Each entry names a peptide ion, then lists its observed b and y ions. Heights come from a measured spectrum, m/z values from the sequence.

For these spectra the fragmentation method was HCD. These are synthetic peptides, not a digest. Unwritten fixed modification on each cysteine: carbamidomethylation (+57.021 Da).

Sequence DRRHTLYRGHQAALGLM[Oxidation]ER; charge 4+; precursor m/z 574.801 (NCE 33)
```text
'175.119','12' y1
'214.622','3' b3 2+
'283.151','1' b4 2+
'304.162','1' y2
'385.876','1' b9 3+
'428.236','2' b3
'431.562','3' b10 3+
'451.197','1' y3
'474.248','4' b11 3+
'497.927','7' b12 3+
'521.606','7' b13 3+
'549.799','2' b8 2+
'559.301','100' b14 3+
'565.295','3' b4
'571.293','9' y10 2+
'578.308','10' b15 3+
'578.310','10' b9 2+
'616.003','6' b16 3+
'621.302','8' y5
'646.840','1' b10 2+
'665.015','2' b17 3+
'675.690','1' y17 3+
'708.029','2' b18 3+
'710.869','1' b11 2+
'734.387','3' y6
'805.424','3' y7
'866.452','1' y15 2+
'866.959','2' b15 2+
'876.461','1' y8
```

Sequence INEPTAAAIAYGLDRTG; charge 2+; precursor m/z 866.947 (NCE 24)
```text
'228.134','43' b2
'357.177','52' b3
'448.215','19' y4
'555.277','19' b5
'618.321','43' y6
'626.314','17' b6
'688.862','72' y14 2+
'768.389','27' b8
'781.384','40' y7
'810.405','27' y16 2+
'829.431','56' b16 2+
'852.421','100' y8
'881.473','18' b9
'965.505','51' y9
'1036.542','75' y10
'1107.579','47' y11
'1178.616','23' y12
'1279.664','12' y13
'1376.717','97' y14
```

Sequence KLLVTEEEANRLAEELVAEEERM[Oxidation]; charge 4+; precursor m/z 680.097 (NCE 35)
```text
'166.053','13' y1
'242.186','4' b2
'290.623','1' y4 2+
'322.154','8' y2
'355.145','1' y5 2+
'355.270','6' b3
'390.663','5' y6 2+
'440.197','3' y7 2+
'451.197','16' y3
'454.339','10' b4
'471.761','1' b8 2+
'507.279','1' b9 2+
'555.386','3' b5
'580.240','29' y4
'642.351','7' b11 2+
'684.429','3' b6
'698.893','7' b12 2+
'709.282','33' y5
'734.412','16' b13 2+
'780.319','60' y6
'798.933','31' b14 2+
'813.472','3' b7
'851.445','2' b22 3+
'863.455','100' b15 2+
'879.388','10' y7
'919.997','34' b16 2+
'942.514','2' b8
'969.531','5' b17 2+
'992.472','1' y8
'1005.049','1' b18 2+
'1013.551','1' b9
```

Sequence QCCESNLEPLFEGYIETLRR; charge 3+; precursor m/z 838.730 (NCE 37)
```text
'175.119','32' y1
'273.180','5' y4 2+
'289.096','15' b2
'449.127','3' b3
'504.285','20' y8 2+
'545.352','8' y4
'568.807','5' y9 2+
'642.341','12' y10 2+
'747.409','100' y12 2+
'811.930','26' y13 2+
'868.473','23' y14 2+
'925.494','15' y15 2+
'969.010','30' y16 2+
'1007.563','10' y8
'1033.531','18' y17 2+
'1113.547','20' y18 2+
'1136.606','5' y9
'1193.562','5' y19 2+
'1283.674','4' y10
'1493.811','10' y12
```

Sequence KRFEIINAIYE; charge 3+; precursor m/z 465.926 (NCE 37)
```text
'148.060','100' y1
'281.161','3' b4 2+
'285.203','3' b2
'311.124','67' y2
'337.703','7' b5 2+
'394.245','7' b6 2+
'451.266','13' b7 2+
'486.785','18' b8 2+
'561.314','23' b4
'674.398','39' b5
'787.482','23' b6
'901.525','32' b7
'972.562','49' b8
'1085.647','5' b9
```

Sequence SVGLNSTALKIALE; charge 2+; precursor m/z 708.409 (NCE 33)
```text
'148.060','37' y1
'187.108','49' b2
'244.129','100' b3
'261.145','49' y2
'332.182','5' y3
'357.213','12' b4
'445.266','4' y4
'471.256','5' b5
'486.280','2' b10 2+
'530.306','1' y10 2+
'542.822','1' b11 2+
'558.288','2' b6
'573.361','23' y5
'659.336','1' b7
'686.445','13' y6
'730.373','2' b8
'757.482','12' y7
'843.457','4' b9
'858.529','10' y8
'945.562','11' y9
'971.552','3' b10
'1059.604','17' y10
'1084.636','7' b11
'1155.673','12' b12
'1172.688','2' y11
'1229.710','9' y12
'1268.757','1' b13
```

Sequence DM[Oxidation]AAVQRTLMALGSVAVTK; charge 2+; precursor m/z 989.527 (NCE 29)
```text
'147.113','45' y1
'248.160','100' y2
'263.070','14' b2
'334.107','14' b3
'347.229','48' y3
'405.144','15' b4
'418.266','50' y4
'504.212','14' b5
'517.334','18' y5
'567.276','18' b10 2+
'602.794','64' b11 2+
'659.336','46' b12 2+
'661.388','23' y7
'687.847','32' b13 2+
'731.363','32' b14 2+
'774.472','15' y8
'816.416','34' b16 2+
'845.509','13' y9
'916.474','16' b18 2+
'932.013','53' y18 2+
'1133.544','28' b10
'1204.581','20' b11
```

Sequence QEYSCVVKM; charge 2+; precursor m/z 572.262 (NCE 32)
```text
'150.058','33' y1
'258.108','17' b2
'278.153','100' y2
'318.664','2' y5 2+
'377.222','26' y3
'421.172','5' b3
'443.712','5' y7 2+
'476.290','13' y4
'497.737','9' b8 2+
'508.204','4' b4
'636.321','24' y5
'668.234','3' b5
'723.353','51' y6
'767.303','4' b6
'886.416','35' y7
'1015.459','6' y8
```

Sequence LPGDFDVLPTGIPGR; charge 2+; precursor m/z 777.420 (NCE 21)
```text
'175.119','1' y1
'211.144','6' b2
'232.140','1' y2
'268.166','2' b3
'329.193','59' y3
'383.193','14' b4
'442.277','2' y4
'499.299','4' y5
'530.261','9' b5
'600.346','2' y6
'645.288','14' b6
'672.351','1' y13 2+
'697.399','100' y7
'720.878','94' y14 2+
'744.356','31' b7
'810.483','40' y8
'857.440','41' b8
'909.552','13' y9
'954.493','1' b9
'1024.579','13' y10
'1055.541','1' b10
'1171.647','11' y11
'1225.646','25' b12
'1286.674','2' y12
'1343.695','12' y13
'1379.721','1' b14
'1440.748','1' y14
```